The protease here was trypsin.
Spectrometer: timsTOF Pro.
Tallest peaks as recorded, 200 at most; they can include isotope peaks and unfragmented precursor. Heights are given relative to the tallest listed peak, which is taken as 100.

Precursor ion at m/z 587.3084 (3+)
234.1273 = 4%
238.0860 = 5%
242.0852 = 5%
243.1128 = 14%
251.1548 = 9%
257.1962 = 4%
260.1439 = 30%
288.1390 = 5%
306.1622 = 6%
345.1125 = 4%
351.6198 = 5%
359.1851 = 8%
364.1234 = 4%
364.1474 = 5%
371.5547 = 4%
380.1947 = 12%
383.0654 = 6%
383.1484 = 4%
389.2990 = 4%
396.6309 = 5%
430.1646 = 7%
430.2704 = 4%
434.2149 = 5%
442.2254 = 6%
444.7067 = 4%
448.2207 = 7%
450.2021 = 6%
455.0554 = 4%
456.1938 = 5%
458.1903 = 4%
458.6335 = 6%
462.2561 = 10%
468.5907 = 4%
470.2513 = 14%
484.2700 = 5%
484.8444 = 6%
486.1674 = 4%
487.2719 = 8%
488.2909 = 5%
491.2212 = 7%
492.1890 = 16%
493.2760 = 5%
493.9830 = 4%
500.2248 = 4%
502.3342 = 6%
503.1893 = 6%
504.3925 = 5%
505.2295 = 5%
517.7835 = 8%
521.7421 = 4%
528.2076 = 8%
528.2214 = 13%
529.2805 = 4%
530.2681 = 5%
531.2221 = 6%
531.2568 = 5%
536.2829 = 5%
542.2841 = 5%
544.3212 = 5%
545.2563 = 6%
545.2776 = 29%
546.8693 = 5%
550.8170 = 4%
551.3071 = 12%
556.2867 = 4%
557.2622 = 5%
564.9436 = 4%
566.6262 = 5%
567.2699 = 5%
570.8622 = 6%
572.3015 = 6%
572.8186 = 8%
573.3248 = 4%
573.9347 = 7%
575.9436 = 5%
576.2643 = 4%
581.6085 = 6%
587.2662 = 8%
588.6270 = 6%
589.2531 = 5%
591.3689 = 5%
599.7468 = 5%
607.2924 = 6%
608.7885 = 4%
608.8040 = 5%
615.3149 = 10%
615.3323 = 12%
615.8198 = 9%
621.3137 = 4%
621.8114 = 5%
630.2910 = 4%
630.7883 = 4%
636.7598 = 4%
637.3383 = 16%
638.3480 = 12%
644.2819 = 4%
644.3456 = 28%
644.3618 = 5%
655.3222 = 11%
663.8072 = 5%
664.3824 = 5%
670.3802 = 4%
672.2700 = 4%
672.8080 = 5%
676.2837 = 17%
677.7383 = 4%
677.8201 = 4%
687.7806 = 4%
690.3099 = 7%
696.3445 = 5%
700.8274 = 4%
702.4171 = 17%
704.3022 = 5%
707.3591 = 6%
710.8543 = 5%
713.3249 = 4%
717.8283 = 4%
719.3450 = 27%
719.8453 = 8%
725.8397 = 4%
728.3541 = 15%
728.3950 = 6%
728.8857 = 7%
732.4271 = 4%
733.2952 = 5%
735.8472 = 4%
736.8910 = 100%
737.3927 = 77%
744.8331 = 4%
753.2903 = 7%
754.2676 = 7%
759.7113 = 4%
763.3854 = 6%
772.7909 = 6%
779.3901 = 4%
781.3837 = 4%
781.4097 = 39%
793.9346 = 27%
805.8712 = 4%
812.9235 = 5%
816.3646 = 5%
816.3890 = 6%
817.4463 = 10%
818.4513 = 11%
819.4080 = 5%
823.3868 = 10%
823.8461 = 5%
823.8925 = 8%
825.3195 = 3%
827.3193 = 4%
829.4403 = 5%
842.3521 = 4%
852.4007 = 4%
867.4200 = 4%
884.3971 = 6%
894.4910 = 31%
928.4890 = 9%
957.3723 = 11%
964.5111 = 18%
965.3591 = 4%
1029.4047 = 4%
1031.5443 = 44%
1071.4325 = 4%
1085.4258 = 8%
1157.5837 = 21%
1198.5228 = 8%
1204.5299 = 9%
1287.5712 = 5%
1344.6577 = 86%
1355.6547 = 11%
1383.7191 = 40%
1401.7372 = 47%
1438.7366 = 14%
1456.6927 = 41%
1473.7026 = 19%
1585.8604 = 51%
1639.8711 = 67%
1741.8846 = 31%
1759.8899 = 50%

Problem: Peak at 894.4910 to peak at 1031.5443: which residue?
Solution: The interval measures 137.0533 and matches histidine (H), residue mass 137.0589.

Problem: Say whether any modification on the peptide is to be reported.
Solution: Yes - propionamide on C1.

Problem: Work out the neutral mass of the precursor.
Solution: (m/z − 1.00728) × 3 = 1758.903 Da.

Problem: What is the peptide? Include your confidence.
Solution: C[Propionamide]LAQELHLHVQQNR (confidence 99%)

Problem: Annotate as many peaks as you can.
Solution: 260.1439: a2, 288.1390: b2, 380.1947: int(ELH), 493.2760: int(ELHL), 545.2776: y4, 572.8186: y9(2+), 573.3248: y9(2+) 13C, 637.3383: y10(2+), 644.3456: y5, 736.8910: y12(2+), 737.3927: y12(2+) 13C, 781.4097: y6, 894.4910: y7, 1031.5443: y8, 1383.7191: y11-H2O, 1401.7372: y11, 1585.8604: y13

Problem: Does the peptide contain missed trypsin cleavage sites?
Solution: Zero missed sites.

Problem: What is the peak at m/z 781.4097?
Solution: mz=781.4097; ion=y6; description=the last 6 residues (HVQQNR), charge 1+

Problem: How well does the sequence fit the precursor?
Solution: The m/z calculates to 587.3055, so the error is +4.9 ppm.